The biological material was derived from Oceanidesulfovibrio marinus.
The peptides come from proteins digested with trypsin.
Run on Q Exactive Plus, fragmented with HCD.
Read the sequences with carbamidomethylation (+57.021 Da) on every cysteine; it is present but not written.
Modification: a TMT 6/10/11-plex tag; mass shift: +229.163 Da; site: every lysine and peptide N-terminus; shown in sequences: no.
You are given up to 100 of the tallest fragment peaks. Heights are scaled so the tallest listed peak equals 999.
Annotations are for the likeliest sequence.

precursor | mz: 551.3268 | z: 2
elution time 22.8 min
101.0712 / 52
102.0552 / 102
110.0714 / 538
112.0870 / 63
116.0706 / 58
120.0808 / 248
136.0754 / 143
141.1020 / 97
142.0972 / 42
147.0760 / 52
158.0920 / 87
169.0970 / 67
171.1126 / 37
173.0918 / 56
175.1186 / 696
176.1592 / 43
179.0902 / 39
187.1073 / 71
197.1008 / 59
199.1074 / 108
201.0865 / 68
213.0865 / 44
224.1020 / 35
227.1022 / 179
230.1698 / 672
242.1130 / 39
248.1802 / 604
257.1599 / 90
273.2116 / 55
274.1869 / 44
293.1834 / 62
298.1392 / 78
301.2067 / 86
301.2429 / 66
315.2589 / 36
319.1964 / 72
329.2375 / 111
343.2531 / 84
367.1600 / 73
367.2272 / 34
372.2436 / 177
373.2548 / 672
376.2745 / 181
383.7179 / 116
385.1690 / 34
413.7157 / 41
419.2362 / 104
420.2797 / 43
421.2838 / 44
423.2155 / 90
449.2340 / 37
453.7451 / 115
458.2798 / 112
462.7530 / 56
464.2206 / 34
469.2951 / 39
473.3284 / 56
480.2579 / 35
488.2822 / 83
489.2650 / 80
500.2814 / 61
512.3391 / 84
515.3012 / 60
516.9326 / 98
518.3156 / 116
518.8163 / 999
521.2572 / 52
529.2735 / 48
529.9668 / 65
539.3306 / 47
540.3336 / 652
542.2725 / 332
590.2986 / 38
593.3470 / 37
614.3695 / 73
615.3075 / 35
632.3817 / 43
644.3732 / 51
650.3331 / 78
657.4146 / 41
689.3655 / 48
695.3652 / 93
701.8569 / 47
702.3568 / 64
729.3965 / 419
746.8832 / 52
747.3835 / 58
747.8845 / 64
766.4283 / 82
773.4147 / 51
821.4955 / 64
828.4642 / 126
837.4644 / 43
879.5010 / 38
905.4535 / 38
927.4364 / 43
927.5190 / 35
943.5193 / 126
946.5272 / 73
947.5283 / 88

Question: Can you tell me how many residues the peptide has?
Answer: Residue count: 8.

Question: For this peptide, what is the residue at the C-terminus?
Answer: R, that is, arginine.

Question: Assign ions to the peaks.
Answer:
y1+ +R 175.1186
y2+ +V 274.1869
y3+ +V 373.2548
y4+ +N(deam) 488.2822
y6+ +GV 644.3732
y7+ +E 773.4147
b1+ +V 329.2375
b2+ +E 458.2798
b3+ +G 515.3012
b4+ +V 614.3695
b5+ +N(deam) 729.3965
b6+ +V 828.4642
y1-NH3+ 158.0920
y2-NH3+ 257.1599
a1+ 301.2429
Imm-E 102.0552
Imm-R-NH3 112.0870
cleaved tag 230.1698

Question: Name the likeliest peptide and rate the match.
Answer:
1. VEGVN(deam)VVR: 99%

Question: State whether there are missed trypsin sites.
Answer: None were missed.

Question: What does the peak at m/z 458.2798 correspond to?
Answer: At m/z 458.2798: b2+, corresponding to the first 2 residues (VE), charge 1+.

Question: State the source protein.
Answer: Large ribosomal subunit protein uL23 (rplW, A0A6P1ZCS1), residues 51 to 58.